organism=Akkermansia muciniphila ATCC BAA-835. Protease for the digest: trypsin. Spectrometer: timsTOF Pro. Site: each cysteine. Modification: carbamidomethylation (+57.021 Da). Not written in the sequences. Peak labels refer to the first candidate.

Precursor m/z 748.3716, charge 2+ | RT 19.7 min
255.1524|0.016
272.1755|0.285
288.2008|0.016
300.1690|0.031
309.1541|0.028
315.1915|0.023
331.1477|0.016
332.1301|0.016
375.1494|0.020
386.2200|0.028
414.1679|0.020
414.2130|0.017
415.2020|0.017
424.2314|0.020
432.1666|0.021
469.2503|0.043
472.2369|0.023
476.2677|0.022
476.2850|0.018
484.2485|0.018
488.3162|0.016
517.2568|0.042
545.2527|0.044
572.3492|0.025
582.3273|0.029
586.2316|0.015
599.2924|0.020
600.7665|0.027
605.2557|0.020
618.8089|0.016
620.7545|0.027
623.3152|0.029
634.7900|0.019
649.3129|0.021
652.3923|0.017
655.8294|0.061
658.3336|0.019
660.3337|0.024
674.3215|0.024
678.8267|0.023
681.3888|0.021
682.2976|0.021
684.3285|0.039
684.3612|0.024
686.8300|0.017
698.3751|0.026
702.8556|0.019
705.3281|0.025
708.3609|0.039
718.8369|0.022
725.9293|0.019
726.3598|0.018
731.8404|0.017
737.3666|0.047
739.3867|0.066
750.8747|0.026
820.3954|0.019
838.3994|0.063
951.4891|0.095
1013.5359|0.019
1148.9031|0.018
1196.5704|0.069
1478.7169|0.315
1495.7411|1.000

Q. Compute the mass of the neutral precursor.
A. 1494.729 Da, where the mass equals 2 times (m/z − 1.00728).

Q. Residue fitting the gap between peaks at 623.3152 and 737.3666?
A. The gap amounts to 114.0514; the matching residue is asparagine (N) at residue mass 114.0429.

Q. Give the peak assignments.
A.
y2+ +IR 288.2008
y4+ +ST 476.2850
y5+ +M(+15.99) 623.3152
y6+ +N 737.3666
y7+ +T 838.3994
y8+ +L 951.4891
y11+ +GGM 1196.5704
b2+ +WL 300.1690
b4+ +GG 414.2130
b5+ +M 545.2527
b6+ +L 658.3336
y7-H2O+ 820.3954
a2+ 272.1755
a4+ 386.2200
a5+ 517.2568
parent+ 1495.7411

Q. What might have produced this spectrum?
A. WLGGMLTNM(+15.99)STIR (99%)

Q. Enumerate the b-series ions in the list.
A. b2, b4, b5 and b6.

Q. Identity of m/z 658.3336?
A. Identity of m/z 658.3336: b6+ - the first 6 residues (WLGGML), charge 1+.